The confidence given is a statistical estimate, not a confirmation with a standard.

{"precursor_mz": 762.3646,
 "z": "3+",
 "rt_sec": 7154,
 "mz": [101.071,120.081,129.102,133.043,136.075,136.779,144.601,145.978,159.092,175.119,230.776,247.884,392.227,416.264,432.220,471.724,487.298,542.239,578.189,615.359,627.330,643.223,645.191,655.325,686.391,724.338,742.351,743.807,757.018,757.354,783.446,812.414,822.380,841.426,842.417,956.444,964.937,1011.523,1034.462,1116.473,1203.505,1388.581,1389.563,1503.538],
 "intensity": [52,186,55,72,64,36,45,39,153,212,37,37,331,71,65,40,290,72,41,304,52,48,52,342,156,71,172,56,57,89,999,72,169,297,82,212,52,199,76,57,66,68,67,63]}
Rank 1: C[Pyro-carbamidomethyl]REILSVDC[Carbamidomethyl]SANNPAQAQLR (70%) or something else (30%)
What each peak is: 175.119 y1, 416.264 y3, 487.298 y4, 615.359 y5, 686.391 y6, 783.446 y7, 392.227 y7^2, 1011.523 y9, 542.239 b4, 655.325 b5, 742.351 b6, 841.426 b7, 956.444 b8, 1116.473 b9, 1203.505 b10, 1388.581 b12, 724.338 b6-H2O, 627.330 a5, 101.071 imm(Q), 133.043 imm(C(cam))

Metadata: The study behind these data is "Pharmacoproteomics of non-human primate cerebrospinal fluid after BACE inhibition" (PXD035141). The material is from Macaca mulatta. Recorded for this sample: material: cerebrospinal fluid. The proteins were cleaved with trypsin. Setup: Q Exactive, HCD.